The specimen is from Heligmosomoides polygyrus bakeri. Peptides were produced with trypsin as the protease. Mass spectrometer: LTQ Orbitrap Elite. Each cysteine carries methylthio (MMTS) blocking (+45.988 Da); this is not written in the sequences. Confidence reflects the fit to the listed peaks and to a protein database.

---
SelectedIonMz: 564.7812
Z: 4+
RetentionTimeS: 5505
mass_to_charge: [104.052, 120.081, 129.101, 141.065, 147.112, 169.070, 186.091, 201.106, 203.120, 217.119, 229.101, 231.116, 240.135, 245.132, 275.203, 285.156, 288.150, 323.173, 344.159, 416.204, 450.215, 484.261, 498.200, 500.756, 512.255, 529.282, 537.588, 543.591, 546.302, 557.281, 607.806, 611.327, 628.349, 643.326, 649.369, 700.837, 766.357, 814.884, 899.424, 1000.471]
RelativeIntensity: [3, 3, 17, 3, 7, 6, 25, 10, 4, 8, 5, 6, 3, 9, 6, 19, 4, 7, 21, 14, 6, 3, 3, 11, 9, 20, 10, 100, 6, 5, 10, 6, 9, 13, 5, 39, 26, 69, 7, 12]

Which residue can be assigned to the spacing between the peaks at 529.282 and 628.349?
The spacing of 99.067 matches valine (V), whose residue mass is 99.068.

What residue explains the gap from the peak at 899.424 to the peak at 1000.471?
Measured gap 101.047 versus residue mass 101.048: a match to threonine (T).

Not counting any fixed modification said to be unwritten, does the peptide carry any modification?
No modifications to list.

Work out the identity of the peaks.
147.112 y1 +K, 899.424 y8, 450.215 y8++, 1000.471 y9 +T, 557.281 y10++ +I, 607.806 y11++ +T, 643.326 y12++ +A, 700.837 y13++ +D, 766.357 y14++ +M, 814.884 y15++ +P, 543.591 y15+++, 285.156 b3 +ANV, 529.282 b5 +ML, 628.349 b6 +V, 129.101 y1-H2O, 512.255 b5-NH3, 611.327 b6-NH3, 201.106 internal PM-CO, 203.120 internal VM-CO, 229.101 internal PM, 231.116 internal VM, 245.132 internal ML, 104.052 imm(M)

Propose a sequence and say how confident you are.
- ANVMLVPMDATITHDDDAAKK 0.99

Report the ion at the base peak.
The ion y15+++ accounts for m/z 543.591: the last 15 residues (PMDATITHDDDAAKK), charge 3+.